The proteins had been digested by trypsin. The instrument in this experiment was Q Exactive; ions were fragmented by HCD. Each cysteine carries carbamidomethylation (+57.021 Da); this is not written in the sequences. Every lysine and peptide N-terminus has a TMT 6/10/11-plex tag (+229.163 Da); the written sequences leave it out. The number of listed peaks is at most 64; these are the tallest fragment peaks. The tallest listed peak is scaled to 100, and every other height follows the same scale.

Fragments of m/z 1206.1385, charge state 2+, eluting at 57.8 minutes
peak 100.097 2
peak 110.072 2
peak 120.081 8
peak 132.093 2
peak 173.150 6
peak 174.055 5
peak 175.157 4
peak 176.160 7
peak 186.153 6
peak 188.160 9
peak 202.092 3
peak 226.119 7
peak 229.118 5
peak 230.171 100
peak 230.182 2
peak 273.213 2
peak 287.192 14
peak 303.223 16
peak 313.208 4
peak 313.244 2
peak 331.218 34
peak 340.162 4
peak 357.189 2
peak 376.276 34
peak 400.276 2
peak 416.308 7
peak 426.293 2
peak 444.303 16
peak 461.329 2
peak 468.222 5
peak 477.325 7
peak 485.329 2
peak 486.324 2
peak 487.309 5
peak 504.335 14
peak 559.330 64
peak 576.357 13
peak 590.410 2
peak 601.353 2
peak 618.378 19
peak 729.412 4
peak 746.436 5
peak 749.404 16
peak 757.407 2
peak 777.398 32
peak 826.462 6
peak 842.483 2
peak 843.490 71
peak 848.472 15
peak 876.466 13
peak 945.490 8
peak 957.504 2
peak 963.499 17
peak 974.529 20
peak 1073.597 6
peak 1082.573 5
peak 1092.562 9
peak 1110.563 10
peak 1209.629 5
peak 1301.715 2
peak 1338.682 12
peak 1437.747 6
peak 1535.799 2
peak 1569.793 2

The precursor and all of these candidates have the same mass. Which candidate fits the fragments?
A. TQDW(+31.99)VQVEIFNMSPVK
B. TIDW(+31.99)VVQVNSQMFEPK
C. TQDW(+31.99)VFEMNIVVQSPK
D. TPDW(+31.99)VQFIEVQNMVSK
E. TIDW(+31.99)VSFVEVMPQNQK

Option: E; peptide: TIDW(+31.99)VSFVEVMPQNQK.

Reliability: 0.90
Ions assigned: 120.081: immonium F; 226.119: int. PQ; 229.118: int. ID; 230.171: whole tag; 303.223: a1; 331.218: b1; 340.162: int. PQN; 376.276: y1; 416.308: a2; 426.293: b2-H2O; 444.303: b2; 468.222: int. PQNQ; 486.324: y2-H2O; 487.309: y2-NH3; 504.335: y2; 559.330: b3; 601.353: y3-NH3; 618.378: y3; 729.412: y4-NH3; 746.436: y4; 749.404: a4; 777.398: b4; 826.462: y5-NH3; 843.490: y5; 848.472: a5; 876.466: b5; 945.490: b6-H2O; 957.504: y6-NH3; 963.499: b6; 974.529: y6; 1073.597: y7; 1082.573: a7; 1092.562: b7-H2O; 1110.563: b7; 1209.629: b8; 1301.715: y9; 1338.682: b9; 1437.747: b10; 1535.799: y11